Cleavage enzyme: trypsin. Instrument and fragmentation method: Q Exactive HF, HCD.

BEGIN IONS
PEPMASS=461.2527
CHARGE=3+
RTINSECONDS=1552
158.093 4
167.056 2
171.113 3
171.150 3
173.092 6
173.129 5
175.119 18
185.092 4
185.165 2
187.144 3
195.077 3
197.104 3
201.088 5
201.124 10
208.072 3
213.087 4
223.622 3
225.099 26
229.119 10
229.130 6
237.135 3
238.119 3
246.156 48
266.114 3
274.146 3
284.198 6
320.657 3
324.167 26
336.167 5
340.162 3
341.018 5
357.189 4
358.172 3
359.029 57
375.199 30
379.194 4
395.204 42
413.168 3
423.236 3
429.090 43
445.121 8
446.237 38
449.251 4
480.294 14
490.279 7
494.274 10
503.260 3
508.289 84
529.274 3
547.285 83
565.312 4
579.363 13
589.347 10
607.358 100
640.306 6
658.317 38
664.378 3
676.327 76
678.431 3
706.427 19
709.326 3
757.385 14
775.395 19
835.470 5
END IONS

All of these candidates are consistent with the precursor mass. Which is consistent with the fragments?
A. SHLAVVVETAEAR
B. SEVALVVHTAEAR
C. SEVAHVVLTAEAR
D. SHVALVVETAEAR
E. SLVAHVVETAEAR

Best fit: D

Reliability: firm
Peak annotations:
158.093  y1-NH3
171.113  internal VA
173.092  internal TA
175.119  y1
197.104  a2
201.088  internal AE
201.124  internal VE-CO
223.622  y4(2+)
225.099  b2
229.119  internal VE
229.130  y2-NH3
237.135  internal HV
246.156  y2
274.146  y5(2+)
284.198  internal VAL
324.167  b3
357.189  y3-H2O
358.172  y3-NH3
375.199  y3
379.194  y7-H2O(2+)
395.204  b4
446.237  y4
480.294  a5
490.279  b5-H2O
494.274  y9(2+)
508.289  b5
529.274  y5-H2O
547.285  y5
579.363  a6
589.347  b6-H2O
607.358  b6
658.317  y6-H2O
676.327  y6
678.431  a7
706.427  b7
757.385  y7-H2O
775.395  y7
835.470  b8